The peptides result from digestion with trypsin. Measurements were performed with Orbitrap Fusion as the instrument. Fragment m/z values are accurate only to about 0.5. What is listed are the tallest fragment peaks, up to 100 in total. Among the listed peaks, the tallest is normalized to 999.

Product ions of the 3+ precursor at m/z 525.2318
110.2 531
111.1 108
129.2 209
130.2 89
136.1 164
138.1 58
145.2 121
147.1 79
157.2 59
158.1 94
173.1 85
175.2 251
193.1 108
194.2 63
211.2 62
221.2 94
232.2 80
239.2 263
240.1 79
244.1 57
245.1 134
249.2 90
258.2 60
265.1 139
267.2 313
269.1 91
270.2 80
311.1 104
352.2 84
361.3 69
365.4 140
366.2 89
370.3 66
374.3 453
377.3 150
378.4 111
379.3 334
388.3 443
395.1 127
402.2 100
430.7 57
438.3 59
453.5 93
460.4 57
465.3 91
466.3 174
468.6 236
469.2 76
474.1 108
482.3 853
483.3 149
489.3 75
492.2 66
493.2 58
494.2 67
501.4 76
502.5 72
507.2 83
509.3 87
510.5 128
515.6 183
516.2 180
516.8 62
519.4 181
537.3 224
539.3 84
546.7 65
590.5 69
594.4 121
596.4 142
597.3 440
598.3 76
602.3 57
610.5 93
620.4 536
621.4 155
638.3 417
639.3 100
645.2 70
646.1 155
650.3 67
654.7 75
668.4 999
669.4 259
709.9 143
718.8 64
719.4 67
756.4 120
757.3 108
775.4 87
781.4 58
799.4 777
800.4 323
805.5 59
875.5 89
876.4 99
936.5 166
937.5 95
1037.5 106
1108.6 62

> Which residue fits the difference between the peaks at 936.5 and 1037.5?
Gap of 101.0 observed, consistent with residue mass 101.0 for threonine (T).

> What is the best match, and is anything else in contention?
HEQAATHMADGYSR
How sure: 99%

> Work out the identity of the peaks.
y6 = 668.4; y4 = 482.3; y7 = 799.4; b6-18 = 620.4; imm. H = 110.2; b7(2+) = 388.3; y5 = 597.3; b6 = 638.3; b7-18(2+) = 379.3; y7 isotope = 800.4; b2 = 267.2; a2 = 239.2; y6 isotope = 669.4; y1 = 175.2; y8(2+) = 468.6; b5 = 537.3; b4 = 466.3; y8 = 936.5; imm. Y = 136.1; b6-18 isotope = 621.4; b3-18 = 377.3; y4 isotope = 483.3; b3 = 395.1; y9 = 1037.5; b6 isotope = 639.3; y8 isotope = 937.5; y1-17 = 158.1; b5(2+) = 269.1; b7 = 775.4; a5 = 509.3; y5 isotope = 598.3; b9(2+) = 489.3; y11(2+) = 590.5; y6-18 = 650.3; y13(2+) = 718.8; y10 = 1108.6; y1-18 = 157.2; y7-18 = 781.4; y2-18 = 244.1

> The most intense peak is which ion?
The signal at m/z 668.4 is annotated y6: the last 6 residues (ADGYSR), charge 1+.

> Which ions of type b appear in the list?
b2, b3, b4, b5, b6, b7 and b9.

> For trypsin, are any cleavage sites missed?
Missed cleavages: none.